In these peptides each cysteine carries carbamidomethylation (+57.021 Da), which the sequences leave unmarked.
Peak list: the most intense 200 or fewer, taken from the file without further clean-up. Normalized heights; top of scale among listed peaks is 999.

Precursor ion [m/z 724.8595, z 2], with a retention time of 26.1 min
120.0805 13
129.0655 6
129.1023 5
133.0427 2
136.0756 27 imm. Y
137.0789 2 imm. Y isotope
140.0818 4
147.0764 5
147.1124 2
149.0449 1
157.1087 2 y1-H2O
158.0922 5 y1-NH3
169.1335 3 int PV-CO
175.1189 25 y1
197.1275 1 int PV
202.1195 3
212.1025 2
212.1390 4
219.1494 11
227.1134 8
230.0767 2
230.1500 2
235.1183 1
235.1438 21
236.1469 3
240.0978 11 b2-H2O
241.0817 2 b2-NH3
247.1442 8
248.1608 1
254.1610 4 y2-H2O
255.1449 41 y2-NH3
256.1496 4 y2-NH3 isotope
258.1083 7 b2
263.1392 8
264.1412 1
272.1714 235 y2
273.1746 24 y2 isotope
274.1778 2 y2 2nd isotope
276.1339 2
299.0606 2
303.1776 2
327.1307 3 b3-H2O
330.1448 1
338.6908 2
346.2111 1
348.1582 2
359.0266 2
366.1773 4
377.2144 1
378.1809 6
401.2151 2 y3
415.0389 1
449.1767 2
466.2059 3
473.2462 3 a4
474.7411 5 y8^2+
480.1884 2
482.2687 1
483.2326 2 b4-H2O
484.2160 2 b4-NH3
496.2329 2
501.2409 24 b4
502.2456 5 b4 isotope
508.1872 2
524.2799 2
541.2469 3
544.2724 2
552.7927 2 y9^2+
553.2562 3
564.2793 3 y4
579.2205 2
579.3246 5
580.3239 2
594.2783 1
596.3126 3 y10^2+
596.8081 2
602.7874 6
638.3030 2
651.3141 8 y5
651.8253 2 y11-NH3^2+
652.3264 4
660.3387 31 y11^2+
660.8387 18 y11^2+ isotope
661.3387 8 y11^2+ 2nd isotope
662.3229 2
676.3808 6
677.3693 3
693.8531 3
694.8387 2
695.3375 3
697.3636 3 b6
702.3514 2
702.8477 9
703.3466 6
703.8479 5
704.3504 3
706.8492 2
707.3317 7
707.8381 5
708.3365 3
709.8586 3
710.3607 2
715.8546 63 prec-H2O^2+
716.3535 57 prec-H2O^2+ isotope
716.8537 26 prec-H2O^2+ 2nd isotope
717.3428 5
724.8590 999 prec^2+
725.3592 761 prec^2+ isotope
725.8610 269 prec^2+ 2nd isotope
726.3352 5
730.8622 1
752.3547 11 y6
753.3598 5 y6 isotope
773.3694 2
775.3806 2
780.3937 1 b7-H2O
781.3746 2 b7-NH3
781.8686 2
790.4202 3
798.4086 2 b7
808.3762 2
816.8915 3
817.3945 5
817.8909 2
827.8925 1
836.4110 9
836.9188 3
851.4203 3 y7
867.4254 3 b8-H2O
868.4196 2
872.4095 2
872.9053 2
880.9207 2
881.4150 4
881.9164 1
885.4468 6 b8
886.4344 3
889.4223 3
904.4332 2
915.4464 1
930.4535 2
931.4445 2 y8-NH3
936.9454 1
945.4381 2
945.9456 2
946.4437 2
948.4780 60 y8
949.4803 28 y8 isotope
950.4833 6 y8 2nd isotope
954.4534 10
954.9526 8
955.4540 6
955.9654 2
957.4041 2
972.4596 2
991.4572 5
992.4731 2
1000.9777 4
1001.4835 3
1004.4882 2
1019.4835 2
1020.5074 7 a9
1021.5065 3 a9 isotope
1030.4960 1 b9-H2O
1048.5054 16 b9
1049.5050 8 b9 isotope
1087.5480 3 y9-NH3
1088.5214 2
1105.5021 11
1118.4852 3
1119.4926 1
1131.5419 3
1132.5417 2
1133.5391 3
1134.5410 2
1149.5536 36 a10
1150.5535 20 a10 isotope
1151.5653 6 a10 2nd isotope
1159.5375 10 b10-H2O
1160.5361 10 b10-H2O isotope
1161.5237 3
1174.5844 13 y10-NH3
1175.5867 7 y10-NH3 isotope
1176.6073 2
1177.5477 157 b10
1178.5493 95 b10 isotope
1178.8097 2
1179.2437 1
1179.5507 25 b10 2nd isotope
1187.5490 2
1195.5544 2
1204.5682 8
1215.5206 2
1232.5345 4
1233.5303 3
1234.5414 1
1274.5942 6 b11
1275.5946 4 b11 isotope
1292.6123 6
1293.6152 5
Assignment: EQSRPVTSYEPR
ID confidence: 0.99
PTMs: none
Mass error: -0.8 ppm
Intensity explained: 88%
Backbone bonds with an ion: 11 of 11
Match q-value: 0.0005
From protein: Complement C3 (LOC127354389, A0A8C4HN87)
Position in protein: 554-565
Taxon: Dicentrarchus labrax
Measured neutral mass: 1447.704 Da
Cleavage: one end was not made by the enzyme
Order not shown by the fragments: none

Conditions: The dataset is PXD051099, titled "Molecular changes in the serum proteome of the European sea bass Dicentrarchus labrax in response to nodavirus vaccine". organism=Dicentrarchus labrax. Experimental condition: material: blood serum. Proteolysis: trypsin. Which instrument? Orbitrap Exploris 480.